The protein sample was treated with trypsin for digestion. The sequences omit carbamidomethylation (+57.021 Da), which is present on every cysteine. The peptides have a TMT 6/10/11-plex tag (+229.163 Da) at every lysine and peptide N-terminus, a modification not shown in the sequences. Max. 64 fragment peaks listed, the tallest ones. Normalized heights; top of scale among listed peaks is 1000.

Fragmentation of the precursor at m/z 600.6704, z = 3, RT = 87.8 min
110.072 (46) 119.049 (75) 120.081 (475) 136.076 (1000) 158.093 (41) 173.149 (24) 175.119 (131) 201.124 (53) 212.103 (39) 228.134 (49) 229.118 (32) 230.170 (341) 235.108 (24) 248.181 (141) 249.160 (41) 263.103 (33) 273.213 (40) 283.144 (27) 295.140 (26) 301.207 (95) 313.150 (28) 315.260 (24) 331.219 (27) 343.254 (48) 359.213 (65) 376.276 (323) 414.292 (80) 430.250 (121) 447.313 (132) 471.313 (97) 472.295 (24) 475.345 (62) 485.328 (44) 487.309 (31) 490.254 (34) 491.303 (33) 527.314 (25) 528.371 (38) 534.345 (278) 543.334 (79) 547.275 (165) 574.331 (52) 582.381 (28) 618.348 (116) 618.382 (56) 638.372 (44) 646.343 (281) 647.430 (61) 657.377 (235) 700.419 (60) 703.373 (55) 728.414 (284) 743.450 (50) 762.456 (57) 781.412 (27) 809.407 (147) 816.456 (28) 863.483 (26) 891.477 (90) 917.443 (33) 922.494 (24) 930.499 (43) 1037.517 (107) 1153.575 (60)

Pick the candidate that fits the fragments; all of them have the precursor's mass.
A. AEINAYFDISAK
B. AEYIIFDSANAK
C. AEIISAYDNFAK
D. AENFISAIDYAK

Option A, AEINAYFDISAK.

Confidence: 0.99
Labelled peaks:
136.076  immonium Y
120.081  immonium F
230.170  tag ion
376.276  y1+
728.414  b5+
534.345  y3+
657.377  b4+
447.313  y2+
430.250  b2+
301.207  b1+
891.477  b6+
543.334  b3+
647.430  y4+
700.419  a5+
1153.575  b8+
762.456  y5+
201.124  internal IS
228.134  internal IN
273.213  a1+
263.103  internal FD
229.118  internal DI
863.483  a6+
235.108  internal AY